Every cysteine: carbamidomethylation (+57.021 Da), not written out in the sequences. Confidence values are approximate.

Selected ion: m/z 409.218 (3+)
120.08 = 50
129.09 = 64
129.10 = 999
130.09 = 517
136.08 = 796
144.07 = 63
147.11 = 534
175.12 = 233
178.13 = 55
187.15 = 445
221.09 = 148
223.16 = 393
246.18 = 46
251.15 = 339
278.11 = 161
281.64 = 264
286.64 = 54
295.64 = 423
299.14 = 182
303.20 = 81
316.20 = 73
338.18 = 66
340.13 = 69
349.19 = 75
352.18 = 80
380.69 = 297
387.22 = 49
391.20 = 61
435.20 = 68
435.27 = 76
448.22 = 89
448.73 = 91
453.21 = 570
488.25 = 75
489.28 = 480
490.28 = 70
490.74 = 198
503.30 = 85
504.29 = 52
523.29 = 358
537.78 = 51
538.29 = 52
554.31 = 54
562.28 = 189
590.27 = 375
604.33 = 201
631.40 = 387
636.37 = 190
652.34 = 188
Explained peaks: 129.10 (y(1)-H2O); 130.09 (y(1)-NH3); 136.08 (imm. Y); 147.11 (y(1)); 221.09 (internal-GY); 223.16 (a(2)); 246.18 (y(2)); 251.15 (b(2)); 278.11 (internal-GYG); 286.64 (b(5)-H2O++); 295.64 (b(5)++); 303.20 (y(3)); 338.18 (b(3)); 340.13 (internal-SDH); 352.18 (b(6)++); 380.69 (b(7)++); 387.22 (y(7)++); 391.20 (internal-LGYG); 435.20 (b(4)-H2O); 453.21 (b(4)); 488.25 (y(9)++); 490.74 (b(9)++); 523.29 (y(5)); 562.28 (a(5)); 590.27 (b(5)); 636.37 (y(6))
Assignment: HISDHLGYGVK
Confidence: very high
Close rivals: none
Modifications: none | Cleavages seen: 9 of 10 | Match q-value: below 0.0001 | Neutral mass: 1224.632 Da | Stretches of unproven order: H1-I2

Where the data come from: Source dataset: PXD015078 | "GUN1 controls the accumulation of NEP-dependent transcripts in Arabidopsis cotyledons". Sample source (organism): Arabidopsis thaliana. Experimental condition: strain: Col-0; genotype: wild type; material: seedlings (cotyledons); treatment: lincomycin; time: 6 days after sowing; extract: soluble protein fraction. Protein cleavage by trypsin. Analysis was carried out on Q Exactive.